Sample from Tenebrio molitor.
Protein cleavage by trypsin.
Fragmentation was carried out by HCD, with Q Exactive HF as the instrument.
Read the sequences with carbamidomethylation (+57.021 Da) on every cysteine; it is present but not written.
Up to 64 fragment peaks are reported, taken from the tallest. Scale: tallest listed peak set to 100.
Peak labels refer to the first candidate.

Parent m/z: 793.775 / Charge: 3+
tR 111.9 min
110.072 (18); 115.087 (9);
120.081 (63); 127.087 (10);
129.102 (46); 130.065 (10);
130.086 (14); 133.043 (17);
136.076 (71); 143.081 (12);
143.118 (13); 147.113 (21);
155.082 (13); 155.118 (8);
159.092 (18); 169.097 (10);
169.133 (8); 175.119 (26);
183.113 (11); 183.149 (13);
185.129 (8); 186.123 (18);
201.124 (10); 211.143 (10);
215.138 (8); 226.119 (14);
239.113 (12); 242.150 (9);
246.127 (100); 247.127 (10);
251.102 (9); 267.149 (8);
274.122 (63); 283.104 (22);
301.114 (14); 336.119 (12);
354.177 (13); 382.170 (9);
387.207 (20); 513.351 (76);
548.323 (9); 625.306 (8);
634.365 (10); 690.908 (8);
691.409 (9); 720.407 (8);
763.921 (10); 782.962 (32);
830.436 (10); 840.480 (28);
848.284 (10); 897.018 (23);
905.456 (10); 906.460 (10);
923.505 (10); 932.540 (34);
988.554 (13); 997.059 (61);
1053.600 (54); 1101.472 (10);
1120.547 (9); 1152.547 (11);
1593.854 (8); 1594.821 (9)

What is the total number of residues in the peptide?
A total of 21 residues.

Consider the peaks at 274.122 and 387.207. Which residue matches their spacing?
The spacing comes out at 113.085. That corresponds to leucine or isoleucine (L/I), residue mass 113.084.

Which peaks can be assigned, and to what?
| m/z | ion |
|---|---|
| 133.04 | a1 |
| 175.12 | y1 |
| 183.11 | internal-LS-H2O |
| 183.15 | internal-PL-CO |
| 185.13 | internal-AL |
| 201.12 | internal-LS |
| 211.14 | internal-PL |
| 246.13 | a2 |
| 274.12 | b2 |
| 387.21 | b3 |
| 513.35 | y4 |
| 634.37 | y11++ |
| 690.91 | y12++ |
| 691.41 | y12++ isotope |
| 782.96 | y14++ |
| 840.48 | y15++ |
| 897.02 | y16++ |
| 932.54 | y17++ |
| 988.55 | y18-NH3++ |
| 997.06 | y18++ |
| 1053.60 | y19++ |

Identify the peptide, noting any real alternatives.
CLIEALDAILSPTRPTDKPLR (99%)